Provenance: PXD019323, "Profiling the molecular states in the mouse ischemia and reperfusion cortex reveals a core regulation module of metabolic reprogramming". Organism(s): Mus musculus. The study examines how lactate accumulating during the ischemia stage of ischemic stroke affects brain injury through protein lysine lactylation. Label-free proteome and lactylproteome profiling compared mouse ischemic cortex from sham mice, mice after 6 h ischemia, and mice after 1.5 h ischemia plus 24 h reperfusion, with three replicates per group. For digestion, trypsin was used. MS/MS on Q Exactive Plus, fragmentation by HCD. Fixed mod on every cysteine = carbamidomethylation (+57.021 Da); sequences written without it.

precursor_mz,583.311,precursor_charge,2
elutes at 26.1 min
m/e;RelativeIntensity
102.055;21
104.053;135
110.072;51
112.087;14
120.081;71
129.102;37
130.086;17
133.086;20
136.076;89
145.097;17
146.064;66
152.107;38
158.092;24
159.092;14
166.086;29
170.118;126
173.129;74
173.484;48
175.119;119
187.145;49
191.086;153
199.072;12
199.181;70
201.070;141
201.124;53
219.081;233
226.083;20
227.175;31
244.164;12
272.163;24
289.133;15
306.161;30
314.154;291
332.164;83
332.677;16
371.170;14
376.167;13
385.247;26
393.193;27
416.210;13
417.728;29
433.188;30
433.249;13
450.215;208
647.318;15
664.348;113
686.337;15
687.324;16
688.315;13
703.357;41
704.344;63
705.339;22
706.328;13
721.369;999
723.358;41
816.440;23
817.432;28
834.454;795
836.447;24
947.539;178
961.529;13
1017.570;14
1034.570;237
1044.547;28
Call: MSILGK(hib)GSMR (90%)
Mods: hydroxyisobutyrylation on K6
Molecular formula: C48H88N14O15S2
Calculated monoisotopic mass: 1164.5995 Da
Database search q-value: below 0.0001
Identified fragments:
104.053  Imm-M
112.087  Imm-R-NH3
158.092  y1-NH3
173.129  internal-SI-CO
175.119  y1
191.086  a2
199.181  internal-IL-CO
201.070  b2-H2O
201.124  internal-SI
219.081  b2
227.175  internal-IL
244.164  internal-GK(hib)-CO
272.163  internal-GK(hib)
289.133  y2-NH3
306.161  y2
314.154  b3-H2O
332.164  b3
332.677  y5(2+)
376.167  y3-NH3
385.247  internal-LGK(hib)
393.193  y3
417.728  y7(2+)
433.188  y4-NH3
450.215  y4
647.318  y5-NH3
664.348  y5
703.357  y6-H2O
704.344  y6-NH3
721.369  y6
816.440  y7-H2O
817.432  y7-NH3
834.454  y7
947.539  y8
1034.570  y9